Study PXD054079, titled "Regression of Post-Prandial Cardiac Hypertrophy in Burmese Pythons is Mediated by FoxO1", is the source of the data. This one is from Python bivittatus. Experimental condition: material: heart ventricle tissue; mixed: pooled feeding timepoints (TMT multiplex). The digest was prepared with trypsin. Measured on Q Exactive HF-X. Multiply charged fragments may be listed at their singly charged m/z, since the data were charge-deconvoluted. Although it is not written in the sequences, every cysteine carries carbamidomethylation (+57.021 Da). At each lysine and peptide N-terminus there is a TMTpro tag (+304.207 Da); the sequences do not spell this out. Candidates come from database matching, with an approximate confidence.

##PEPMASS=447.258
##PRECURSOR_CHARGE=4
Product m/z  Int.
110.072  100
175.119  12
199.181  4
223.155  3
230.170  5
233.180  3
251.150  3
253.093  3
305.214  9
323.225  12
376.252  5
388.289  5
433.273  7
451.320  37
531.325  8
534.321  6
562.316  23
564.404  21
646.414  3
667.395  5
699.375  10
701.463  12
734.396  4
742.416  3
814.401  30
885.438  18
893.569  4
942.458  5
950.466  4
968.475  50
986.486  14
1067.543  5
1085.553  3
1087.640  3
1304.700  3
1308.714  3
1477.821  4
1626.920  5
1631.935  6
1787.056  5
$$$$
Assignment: AGEHDATVHLK [near certain]
PTMs: only the fixed ones; Explained intensity: 78%; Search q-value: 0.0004; Precursor neutral mass: 1785.003 Da
Peaks accounted for:
* 451.320 = y1
* 564.404 = y2
* 701.463 = y3
* 1087.640 = y7
* 376.252 = b1
* 433.273 = b2
* 562.316 = b3
* 699.375 = b4
* 814.401 = b5
* 885.438 = b6
* 986.486 = b7
* 1085.553 = b8
* 968.475 = b7-H2O
* 1067.543 = b8-H2O
* 534.321 = a3
* 223.155 = internal HL-CO
* 251.150 = internal HL
* 253.093 = internal HD
* 110.072 = imm. H
* 305.214 = tag ion